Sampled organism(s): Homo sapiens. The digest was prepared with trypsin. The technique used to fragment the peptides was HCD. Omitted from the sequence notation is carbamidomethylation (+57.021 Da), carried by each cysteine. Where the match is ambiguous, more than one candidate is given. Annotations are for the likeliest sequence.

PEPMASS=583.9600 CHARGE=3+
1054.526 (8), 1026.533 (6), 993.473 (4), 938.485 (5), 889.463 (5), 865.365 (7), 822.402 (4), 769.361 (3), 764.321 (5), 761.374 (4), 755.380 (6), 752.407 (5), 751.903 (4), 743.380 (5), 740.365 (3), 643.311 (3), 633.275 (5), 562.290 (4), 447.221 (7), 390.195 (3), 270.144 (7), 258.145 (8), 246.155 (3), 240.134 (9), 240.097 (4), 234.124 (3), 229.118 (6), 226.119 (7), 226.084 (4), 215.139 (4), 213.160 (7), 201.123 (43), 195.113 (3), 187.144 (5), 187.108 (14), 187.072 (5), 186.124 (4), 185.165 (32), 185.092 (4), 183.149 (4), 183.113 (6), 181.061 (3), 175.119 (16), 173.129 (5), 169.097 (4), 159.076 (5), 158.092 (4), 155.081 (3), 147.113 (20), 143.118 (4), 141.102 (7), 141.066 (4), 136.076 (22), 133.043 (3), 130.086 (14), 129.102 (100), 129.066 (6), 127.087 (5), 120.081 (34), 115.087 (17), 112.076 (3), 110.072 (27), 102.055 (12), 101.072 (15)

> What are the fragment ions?
- imm Q, 101.072
- imm E, 102.055
- y1-H2O, 129.102
- y1-NH3, 130.086
- y1, 147.113
- a2, 185.165
- b2, 213.160
- y2-H2O, 258.145
- y3, 390.195
- y4, 447.221
- y6, 633.275
- y7, 764.321
- y14++, 769.361
- y8, 865.365
- y9, 993.473

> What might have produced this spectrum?
* VISSIEQKTMADGNEK (firm)